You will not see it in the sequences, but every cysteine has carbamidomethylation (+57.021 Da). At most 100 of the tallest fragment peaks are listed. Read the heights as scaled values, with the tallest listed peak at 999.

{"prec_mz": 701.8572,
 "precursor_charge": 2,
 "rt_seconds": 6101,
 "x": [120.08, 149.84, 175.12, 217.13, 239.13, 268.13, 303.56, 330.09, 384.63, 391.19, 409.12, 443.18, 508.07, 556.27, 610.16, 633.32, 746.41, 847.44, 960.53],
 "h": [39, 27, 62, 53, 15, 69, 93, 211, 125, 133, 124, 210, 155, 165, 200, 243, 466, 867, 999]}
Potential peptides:
  [+27.9949]-EGDILTLLESER - 85%
Chemical formula: C59H99N15O24
Precursor mass error: +0.8 ppm
Matched intensity: 79%
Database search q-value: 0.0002
Taxon: Chlamydomonas reinhardtii
Measured neutral mass: 1401.700 Da
Residues whose order the peaks leave open: E1-D3, L8-E9, S10-E11
Peak assignments:
y1	175.12
y3	391.19
y5	633.32
y6	746.41
y7	847.44
y8	960.53
b3	330.09
b4	443.18
b5	556.27

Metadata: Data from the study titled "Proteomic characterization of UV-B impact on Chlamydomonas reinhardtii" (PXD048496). The sample was taken from Chlamydomonas reinhardtii. enzyme=trypsin. Measured on Q Exactive HF.